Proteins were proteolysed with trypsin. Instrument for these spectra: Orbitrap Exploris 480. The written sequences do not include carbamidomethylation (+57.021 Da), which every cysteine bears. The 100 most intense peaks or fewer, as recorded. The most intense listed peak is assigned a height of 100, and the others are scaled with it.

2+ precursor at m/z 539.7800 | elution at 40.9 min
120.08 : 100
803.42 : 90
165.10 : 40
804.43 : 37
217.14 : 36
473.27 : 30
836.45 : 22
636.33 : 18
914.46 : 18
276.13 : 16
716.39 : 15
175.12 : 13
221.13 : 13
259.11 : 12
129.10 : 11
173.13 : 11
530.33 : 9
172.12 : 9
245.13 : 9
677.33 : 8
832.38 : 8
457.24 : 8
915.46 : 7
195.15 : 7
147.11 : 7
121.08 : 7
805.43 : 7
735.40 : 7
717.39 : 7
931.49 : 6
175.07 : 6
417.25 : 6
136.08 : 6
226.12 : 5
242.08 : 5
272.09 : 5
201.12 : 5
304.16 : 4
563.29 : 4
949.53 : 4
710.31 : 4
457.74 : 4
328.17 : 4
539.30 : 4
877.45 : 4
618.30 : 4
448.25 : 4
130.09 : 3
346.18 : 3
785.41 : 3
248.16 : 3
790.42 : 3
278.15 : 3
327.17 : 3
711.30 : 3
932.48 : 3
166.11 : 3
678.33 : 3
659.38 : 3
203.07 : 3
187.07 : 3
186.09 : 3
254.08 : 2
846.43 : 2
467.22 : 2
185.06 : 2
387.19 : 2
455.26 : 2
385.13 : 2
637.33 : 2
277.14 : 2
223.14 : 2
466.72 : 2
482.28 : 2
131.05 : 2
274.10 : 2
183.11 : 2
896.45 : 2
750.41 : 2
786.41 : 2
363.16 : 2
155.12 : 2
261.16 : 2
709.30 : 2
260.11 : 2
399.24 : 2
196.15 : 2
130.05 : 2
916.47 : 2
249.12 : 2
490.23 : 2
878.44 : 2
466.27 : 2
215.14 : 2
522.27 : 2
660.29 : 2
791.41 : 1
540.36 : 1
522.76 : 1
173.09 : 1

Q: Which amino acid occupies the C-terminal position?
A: Residue: arginine (R).

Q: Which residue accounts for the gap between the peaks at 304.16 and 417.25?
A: Subtraction gives 113.09, which matches the residue mass of leucine or isoleucine (L/I) (113.08).

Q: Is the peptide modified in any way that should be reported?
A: Modifications to report: none.

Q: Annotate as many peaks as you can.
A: 175.12 y1; 304.16 y2; 417.25 y3; 530.33 y4; 716.39 y6; 803.42 y7; 276.13 b2; 363.16 b3; 785.41 y7-H2O; 914.46 y8-NH3; 457.24 y8-H2O++; 259.11 b2-NH3; 187.07 int(GE); 274.10 int(SGE); 387.19 int(SGEL); 120.08 Imm-F; 121.08 Imm-F 13C; 260.11 b2-NH3 13C; 277.14 b2 13C; 457.74 y8-H2O++ 13C; 717.39 y6 13C; 786.41 y7-H2O 13C; 804.43 y7 13C; 805.43 y7 13C2; 915.46 y8-NH3 13C; 916.47 y8-NH3 13C2

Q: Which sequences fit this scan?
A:
- FQSGELLER (0.99)

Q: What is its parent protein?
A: PLA2c domain-containing protein (LOC127356989, A0A8C4P078), residues 249 to 257.

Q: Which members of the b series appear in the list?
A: b2 and b3.